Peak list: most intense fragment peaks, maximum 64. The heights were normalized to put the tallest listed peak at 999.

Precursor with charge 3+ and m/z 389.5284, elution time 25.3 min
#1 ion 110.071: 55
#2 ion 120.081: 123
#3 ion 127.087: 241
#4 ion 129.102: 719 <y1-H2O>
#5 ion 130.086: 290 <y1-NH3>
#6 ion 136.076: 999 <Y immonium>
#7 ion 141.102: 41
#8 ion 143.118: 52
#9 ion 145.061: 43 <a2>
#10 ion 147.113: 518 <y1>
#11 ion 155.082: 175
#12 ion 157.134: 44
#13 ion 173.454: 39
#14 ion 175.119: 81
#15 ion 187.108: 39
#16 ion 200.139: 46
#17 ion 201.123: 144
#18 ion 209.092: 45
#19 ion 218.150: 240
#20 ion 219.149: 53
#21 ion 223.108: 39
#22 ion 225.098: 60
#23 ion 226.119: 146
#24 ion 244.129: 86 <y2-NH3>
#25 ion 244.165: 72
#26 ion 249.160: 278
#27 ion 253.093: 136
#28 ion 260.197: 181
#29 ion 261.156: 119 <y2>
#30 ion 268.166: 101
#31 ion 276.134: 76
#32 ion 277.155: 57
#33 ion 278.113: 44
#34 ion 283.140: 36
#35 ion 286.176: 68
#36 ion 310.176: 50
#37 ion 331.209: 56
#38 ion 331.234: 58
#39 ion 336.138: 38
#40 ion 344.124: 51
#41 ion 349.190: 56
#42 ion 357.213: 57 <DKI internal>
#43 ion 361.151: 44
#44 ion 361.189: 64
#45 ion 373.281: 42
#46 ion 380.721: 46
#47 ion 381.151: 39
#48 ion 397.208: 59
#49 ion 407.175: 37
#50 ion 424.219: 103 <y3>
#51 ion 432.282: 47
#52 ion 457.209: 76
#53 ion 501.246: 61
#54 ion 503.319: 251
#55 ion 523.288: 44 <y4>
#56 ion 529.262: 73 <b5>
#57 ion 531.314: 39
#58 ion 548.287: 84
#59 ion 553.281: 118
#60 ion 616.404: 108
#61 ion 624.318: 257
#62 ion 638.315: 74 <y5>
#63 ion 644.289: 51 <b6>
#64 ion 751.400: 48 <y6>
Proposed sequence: N[Deamidated]GDKIDVYNK, firm, 98%
PTMs: deamidation on N1 | Elemental formula: C50H79N13O19 | Mass error: +1.6 ppm | Matched intensity: 42% | Backbone bonds with an ion: 6 of 9 | Protein's organism: Sulfurospirillum multivorans | Stretches of unproven order: N1-K4

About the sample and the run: The study covers Sulfurospirillum multivorans and Sulfurospirillum cavolei NBRC 109482. Sample details: material: cells; extract: crude extract, short SDS gel cleanup. Enzyme: trypsin. Fragmentation was carried out by HCD, with Orbitrap Fusion as the instrument.